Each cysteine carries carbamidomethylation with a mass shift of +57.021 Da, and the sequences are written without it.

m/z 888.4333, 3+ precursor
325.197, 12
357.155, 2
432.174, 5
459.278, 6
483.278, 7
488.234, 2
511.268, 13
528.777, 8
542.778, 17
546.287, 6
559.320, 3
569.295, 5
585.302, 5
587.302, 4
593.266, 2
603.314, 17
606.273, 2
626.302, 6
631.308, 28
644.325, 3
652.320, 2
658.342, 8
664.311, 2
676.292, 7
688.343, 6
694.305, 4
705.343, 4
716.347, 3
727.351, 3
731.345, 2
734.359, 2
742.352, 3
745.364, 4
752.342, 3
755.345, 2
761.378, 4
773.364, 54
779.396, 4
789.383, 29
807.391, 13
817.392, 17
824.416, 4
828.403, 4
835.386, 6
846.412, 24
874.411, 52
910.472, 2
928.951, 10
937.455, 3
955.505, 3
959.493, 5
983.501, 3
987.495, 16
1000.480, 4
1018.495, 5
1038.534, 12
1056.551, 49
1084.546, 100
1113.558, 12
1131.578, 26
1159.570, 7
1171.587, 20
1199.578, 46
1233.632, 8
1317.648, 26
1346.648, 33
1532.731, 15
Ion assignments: no ion series assigned
Best candidate: none found
Neutral mass: 2662.278 Da

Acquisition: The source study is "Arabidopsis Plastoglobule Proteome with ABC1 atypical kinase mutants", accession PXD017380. The sample analysed here came from Arabidopsis thaliana. Conditions of this sample: strain: Col-0; time: 2.5 weeks growth; medium: soil, 16 hour photoperiod. Cleavage enzyme: trypsin. For these measurements the instrument was Q Exactive.